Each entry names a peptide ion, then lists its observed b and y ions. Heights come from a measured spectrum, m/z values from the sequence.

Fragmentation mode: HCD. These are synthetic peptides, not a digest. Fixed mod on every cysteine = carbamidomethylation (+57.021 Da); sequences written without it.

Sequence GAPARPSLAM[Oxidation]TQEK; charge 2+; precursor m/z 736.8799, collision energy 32
147.113 [999] = y1,
276.155 [933] = y2,
404.214 [410] = y3,
453.257 [969] = b5,
505.262 [685] = y4,
535.277 [472] = b11^2,
672.851 [632] = y12^2,
750.426 [438] = b8,
821.463 [783] = b9,
968.498 [734] = b10,
1020.503 [321] = y9,
1069.546 [395] = b11,
1197.604 [579] = b12,
1326.647 [374] = b13,
1344.694 [278] = y12

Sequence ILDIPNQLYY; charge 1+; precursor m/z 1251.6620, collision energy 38
182.081 [16] = y1,
227.175 [273] = b2,
342.202 [999] = b3,
345.145 [77] = y2,
455.286 [33] = b4,
552.339 [4] = b5,
586.287 [4] = y4,
666.382 [5] = b6,
794.441 [19] = b7,
797.383 [9] = y6

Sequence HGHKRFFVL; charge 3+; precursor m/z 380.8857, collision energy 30
132.102 [614] = y1,
166.577 [24] = b3^2,
195.088 [479] = b2,
230.624 [14] = b4^2,
231.170 [52] = y2,
308.675 [63] = b5^2,
332.147 [44] = b3,
382.209 [133] = b6^2,
455.743 [999] = b7^2,
502.295 [21] = y8^2,
505.278 [587] = b8^2,
616.343 [14] = b5,
681.408 [18] = y5,
763.411 [16] = b6,
809.503 [17] = y6,
910.479 [60] = b7

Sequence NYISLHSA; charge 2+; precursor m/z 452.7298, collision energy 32
177.087 [99] = y2,
278.114 [343] = b2,
314.146 [999] = y3,
391.198 [118] = b3,
427.230 [203] = y4,
514.262 [715] = y5,
627.346 [525] = y6

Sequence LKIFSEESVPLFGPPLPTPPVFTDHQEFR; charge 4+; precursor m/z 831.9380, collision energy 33
175.119 [44] = y1,
226.119 [5] = y3^2,
242.186 [35] = b2,
295.189 [5] = b5^2,
322.187 [93] = y2,
355.270 [18] = b3,
358.677 [36] = y5^2,
451.230 [21] = y3,
458.226 [28] = y11^3,
466.715 [17] = y7^2,
502.339 [18] = b4,
524.260 [24] = y13^3,
540.249 [30] = y8^2,
565.808 [18] = b10^2,
579.289 [37] = y4,
589.783 [7] = y9^2,
594.305 [12] = y15^3,
622.350 [7] = b11^2,
626.656 [473] = y16^3,
638.309 [73] = y10^2,
686.836 [999] = y11^2,
716.347 [140] = y5,
737.360 [44] = y12^2,
764.732 [16] = y20^3,
785.886 [188] = y13^2,
831.374 [29] = y6,
842.428 [36] = y14^2,
847.456 [26] = b7,
890.954 [62] = y15^2,
932.422 [36] = y7,
934.488 [35] = b8,
939.481 [191] = y16^2,
967.992 [40] = y17^2,
1033.556 [123] = b9,
1041.526 [19] = y18^2,
1079.490 [40] = y8,
1146.594 [12] = y20^2,
1178.559 [16] = y9,
1243.693 [36] = b11,
1275.612 [64] = y10,
1372.664 [101] = y11,
1390.762 [18] = b12,
1447.783 [36] = b13,
1473.712 [14] = y12,
1570.765 [72] = y13

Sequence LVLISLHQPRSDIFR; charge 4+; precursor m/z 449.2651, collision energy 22
175.119 [2] = y1,
213.160 [132] = b2,
326.244 [9] = b3,
385.872 [11] = y9^3,
423.567 [6] = y10^3,
435.271 [7] = y3,
439.328 [1] = b4,
445.746 [25] = y7^2,
452.577 [88] = y11^3,
490.272 [146] = y12^3,
509.775 [34] = y8^2,
526.360 [1] = b5,
527.967 [999] = y13^3,
560.990 [180] = y14^3,
578.305 [60] = y9^2,
634.847 [26] = y10^2,
678.363 [326] = y11^2,
680.391 [1] = b12^2,
734.905 [57] = y12^2,
791.447 [4] = y13^2,
1018.543 [1] = y8